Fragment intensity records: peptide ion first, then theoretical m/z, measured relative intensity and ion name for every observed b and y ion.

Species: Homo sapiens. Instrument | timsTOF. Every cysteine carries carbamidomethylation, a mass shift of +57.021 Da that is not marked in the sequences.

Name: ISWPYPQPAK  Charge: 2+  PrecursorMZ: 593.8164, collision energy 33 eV
• [201.123, 56%] "b2"
• [315.203, 29%] "y3"
• [387.203, 32%] "b3"
• [443.261, 39%] "y4"
• [540.314, 41%] "y5"
• [800.430, 100%] "y7"
• [986.509, 14%] "y8"
• [1073.542, 41%] "y9"

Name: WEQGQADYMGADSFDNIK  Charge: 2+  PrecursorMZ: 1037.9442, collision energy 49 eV
• [316.129, 44%] "b2"
• [444.188, 74%] "b3"
• [489.267, 100%] "y4"
• [501.209, 75%] "b4"
• [629.268, 48%] "b5"
• [700.305, 42%] "b6"
• [723.367, 48%] "y6"
• [815.332, 59%] "b7"
• [838.394, 54%] "y7"
• [909.431, 22%] "y8"
• [966.453, 37%] "y9"
• [978.395, 65%] "b8"
• [1097.493, 57%] "y10"
• [1109.436, 82%] "b9"
• [1260.557, 12%] "y11"
• [1375.583, 9%] "y12"
• [1446.621, 20%] "y13"

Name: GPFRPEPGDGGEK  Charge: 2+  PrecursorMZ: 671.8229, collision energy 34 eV
• [390.198, 35%] "y4"
• [562.247, 100%] "y6"
• [659.299, 52%] "y7"
• [684.346, 88%] "b6"
• [953.448, 26%] "b9"
• [1067.490, 51%] "b11"

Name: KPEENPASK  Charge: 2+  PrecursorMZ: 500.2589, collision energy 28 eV
• [234.145, 49%] "y2"
• [516.278, 59%] "y5"
• [598.283, 35%] "b5"
• [645.320, 49%] "y6"
• [766.373, 47%] "b7"
• [774.363, 28%] "y7"
• [853.405, 53%] "b8"
• [871.416, 100%] "y8"

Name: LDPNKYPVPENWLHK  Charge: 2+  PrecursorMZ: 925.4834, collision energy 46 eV
• [568.309, 52%] "b5"
• [583.335, 100%] "y4"
• [697.378, 29%] "y5"
• [731.372, 61%] "b6"
• [923.473, 87%] "y7"
• [927.493, 80%] "b8"
• [1119.595, 12%] "y9"
• [1153.589, 63%] "b10"
• [1282.658, 72%] "y10"
• [1410.753, 10%] "y11"
• [1621.849, 23%] "y13"

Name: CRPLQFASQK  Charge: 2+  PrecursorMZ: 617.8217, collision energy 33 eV
• [362.203, 55%] "y3"
• [433.241, 100%] "y4"
• [527.276, 64%] "b4"
• [580.309, 79%] "y5"
• [655.334, 17%] "b5"
• [873.440, 34%] "b7"
• [918.504, 71%] "y8"
• [960.472, 44%] "b8"

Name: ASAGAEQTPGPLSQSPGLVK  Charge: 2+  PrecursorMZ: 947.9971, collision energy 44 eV
• [358.172, 84%] "b5"
• [487.215, 100%] "b6"
• [513.340, 52%] "y5"
• [600.372, 34%] "y6"
• [615.273, 46%] "b7"
• [716.321, 65%] "b8"
• [815.462, 28%] "y8"
• [1025.599, 39%] "y10"
• [1080.532, 66%] "b12"
• [1082.620, 49%] "y11"
• [1167.564, 10%] "b13"
• [1179.673, 64%] "y12"
• [1382.655, 39%] "b15"
• [1408.779, 21%] "y14"